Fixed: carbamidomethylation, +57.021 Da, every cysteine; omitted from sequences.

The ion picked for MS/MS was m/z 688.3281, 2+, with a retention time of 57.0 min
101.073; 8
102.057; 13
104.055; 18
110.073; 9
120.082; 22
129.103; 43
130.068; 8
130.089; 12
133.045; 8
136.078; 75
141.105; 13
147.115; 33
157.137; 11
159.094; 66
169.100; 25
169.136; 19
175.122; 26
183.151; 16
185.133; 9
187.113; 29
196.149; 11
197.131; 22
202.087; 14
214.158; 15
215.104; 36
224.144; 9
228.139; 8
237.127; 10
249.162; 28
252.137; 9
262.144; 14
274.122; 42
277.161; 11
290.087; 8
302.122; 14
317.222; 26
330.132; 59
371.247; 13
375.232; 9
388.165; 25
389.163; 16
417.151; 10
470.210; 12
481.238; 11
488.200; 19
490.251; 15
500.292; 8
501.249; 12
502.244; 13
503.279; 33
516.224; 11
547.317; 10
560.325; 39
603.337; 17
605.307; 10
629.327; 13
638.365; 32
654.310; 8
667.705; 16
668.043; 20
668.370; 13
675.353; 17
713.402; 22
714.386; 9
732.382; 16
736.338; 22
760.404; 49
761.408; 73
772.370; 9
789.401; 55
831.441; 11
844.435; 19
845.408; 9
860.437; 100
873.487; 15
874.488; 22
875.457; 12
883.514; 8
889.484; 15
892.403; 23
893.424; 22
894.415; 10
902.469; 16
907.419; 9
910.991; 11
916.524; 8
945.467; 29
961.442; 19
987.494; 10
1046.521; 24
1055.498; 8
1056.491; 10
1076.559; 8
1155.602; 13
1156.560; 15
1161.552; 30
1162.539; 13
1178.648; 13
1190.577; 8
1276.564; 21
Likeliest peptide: VDDWANDGWGLK
Confidence: 0.99
Modifications: none
Calculated mass: 1374.6204 Da
Bond coverage: 9 of 11
Peak annotations:
129.103  y1-18
130.089  y1-17
147.115  y1
159.094  W immonium
187.113  a2
215.104  b2
317.222  y3
330.132  b3
560.325  y5
675.353  y6
772.370  y7-17
789.401  y7
860.437  y8
1046.521  y9
1161.552  y10
1276.564  y11

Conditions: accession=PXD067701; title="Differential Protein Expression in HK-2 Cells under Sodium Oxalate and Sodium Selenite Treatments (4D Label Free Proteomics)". Origin (species): Homo sapiens. Recorded for this sample: strain: HK-2; material: cells; treatment: sodium oxalate. The sample was digested using trypsin. The spectra come from Q Exactive, and fragmentation was by HCD.